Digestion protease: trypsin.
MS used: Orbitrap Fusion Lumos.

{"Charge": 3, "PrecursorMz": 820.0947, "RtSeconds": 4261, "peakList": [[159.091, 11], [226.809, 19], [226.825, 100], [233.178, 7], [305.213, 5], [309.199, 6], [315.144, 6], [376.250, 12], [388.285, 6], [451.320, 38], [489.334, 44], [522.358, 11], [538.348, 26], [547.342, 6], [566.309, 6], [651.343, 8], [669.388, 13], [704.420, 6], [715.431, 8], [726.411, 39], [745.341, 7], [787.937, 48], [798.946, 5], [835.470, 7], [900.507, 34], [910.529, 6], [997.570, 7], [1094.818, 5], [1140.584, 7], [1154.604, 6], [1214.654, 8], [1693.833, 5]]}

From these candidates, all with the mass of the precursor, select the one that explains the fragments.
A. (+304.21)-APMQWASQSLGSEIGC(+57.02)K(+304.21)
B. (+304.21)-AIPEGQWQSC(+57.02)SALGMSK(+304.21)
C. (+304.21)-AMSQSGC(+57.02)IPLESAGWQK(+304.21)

Choice B ((+304.21)-AIPEGQWQSC(+57.02)SALGMSK(+304.21)). Matched b and y ions per candidate: 2 for A, 11 for B and 3 for C.

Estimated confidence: 99%
Peak annotations: 451.320 = y1, 538.348 = y2, 669.388 = y3, 726.411 = y4, 910.529 = y6, 997.570 = y7, 376.250 = b1, 489.334 = b2, 715.431 = b4, 900.507 = b6, 1214.654 = b8, 1140.584 = y8-NH3, 315.144 = internal QW, 159.091 = imm W, 305.213 = tag ion